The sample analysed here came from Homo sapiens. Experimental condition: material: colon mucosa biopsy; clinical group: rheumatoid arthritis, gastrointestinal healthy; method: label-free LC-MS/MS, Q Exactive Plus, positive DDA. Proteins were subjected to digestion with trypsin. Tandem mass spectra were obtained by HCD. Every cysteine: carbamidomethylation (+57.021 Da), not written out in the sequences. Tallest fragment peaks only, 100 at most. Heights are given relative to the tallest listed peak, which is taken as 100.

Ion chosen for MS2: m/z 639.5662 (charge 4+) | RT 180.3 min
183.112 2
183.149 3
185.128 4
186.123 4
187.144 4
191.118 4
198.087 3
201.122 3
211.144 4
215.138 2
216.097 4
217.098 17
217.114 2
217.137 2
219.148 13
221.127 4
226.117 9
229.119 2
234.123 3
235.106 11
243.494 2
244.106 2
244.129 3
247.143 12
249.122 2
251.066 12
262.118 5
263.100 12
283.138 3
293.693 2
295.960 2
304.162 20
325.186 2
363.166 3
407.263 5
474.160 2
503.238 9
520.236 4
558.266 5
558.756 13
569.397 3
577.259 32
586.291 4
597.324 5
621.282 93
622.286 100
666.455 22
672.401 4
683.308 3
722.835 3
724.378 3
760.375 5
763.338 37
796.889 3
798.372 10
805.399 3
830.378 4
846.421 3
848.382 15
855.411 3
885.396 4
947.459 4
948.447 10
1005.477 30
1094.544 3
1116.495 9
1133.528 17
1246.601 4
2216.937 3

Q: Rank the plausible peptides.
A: FDGWDKVVFNTLQGGKWGSEER
Match probability: 99%

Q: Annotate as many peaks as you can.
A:
235.106	a2
263.100	b2
304.162	y2
363.166	internal FNT
474.160	internal DGWD
503.238	y9 2+
520.236	y4
558.266	y10-H2O 2+
558.756	y10-NH3 2+
577.259	y5
722.835	y13-NH3 2+
763.338	y6
830.378	b7-H2O
848.382	b7
947.459	b8
948.447	y8
1005.477	y9
1094.544	b9
1116.495	y10-NH3
1133.528	y10
1246.601	y11

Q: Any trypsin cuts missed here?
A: Total missed: 2 (after K6 and K16).

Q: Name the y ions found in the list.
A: y2, y4, y5, y6, y8, y9, y10 and y11.

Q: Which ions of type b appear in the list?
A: b2, b7, b8 and b9.

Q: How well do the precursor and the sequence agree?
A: Taking 639.5633 as the calculated m/z, the error equals +4.5 ppm.